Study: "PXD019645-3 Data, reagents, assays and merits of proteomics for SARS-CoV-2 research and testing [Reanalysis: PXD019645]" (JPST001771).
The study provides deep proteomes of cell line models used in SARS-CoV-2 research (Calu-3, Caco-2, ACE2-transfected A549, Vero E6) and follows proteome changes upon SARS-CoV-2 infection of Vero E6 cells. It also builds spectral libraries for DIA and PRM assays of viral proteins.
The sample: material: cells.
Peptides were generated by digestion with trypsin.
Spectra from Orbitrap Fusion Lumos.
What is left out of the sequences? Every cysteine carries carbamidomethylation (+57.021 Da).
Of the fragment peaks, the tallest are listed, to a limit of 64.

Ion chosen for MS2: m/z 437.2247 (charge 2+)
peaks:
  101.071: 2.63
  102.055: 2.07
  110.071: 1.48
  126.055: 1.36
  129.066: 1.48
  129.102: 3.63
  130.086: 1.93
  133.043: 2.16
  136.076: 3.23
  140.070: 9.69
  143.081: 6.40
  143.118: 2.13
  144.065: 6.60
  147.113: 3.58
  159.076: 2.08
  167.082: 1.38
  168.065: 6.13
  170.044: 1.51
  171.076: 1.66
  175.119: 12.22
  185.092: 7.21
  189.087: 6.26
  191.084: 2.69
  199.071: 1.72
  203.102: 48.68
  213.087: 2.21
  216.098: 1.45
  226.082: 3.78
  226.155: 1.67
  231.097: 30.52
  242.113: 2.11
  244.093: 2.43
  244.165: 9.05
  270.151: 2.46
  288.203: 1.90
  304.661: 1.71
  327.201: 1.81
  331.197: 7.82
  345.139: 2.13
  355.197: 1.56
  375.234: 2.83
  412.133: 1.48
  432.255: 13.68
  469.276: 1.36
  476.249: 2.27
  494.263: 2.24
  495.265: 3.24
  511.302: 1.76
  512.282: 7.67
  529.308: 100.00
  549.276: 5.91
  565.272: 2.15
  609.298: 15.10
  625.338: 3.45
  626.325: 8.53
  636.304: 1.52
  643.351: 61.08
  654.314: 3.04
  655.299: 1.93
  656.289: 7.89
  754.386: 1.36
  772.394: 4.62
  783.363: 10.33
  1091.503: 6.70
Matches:
1) TENPGSIR	confident
Theoretical neutral mass: 872.4352 Da
Precursor error: -0.4 ppm
Intensity explained: 65%
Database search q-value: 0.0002
Observed mass: 872.435 Da
Order not shown by the fragments: none
Peak labels: {"102.055": "Imm-E", "175.119": "y1", "203.102": "a2", "213.087": "b2-H2O", "216.098": "EN-CO internal", "226.082": "EN-H2O internal", "231.097": "b2", "242.113": "PGS internal", "244.093": "EN internal", "288.203": "y2", "345.139": "b3", "355.197": "PGSI internal", "375.234": "y3", "432.255": "y4", "511.302": "y5-H2O", "512.282": "y5-NH3", "529.308": "y5", "625.338": "y6-H2O", "626.325": "y6-NH3", "643.351": "y6", "754.386": "y7-H2O", "772.394": "y7"}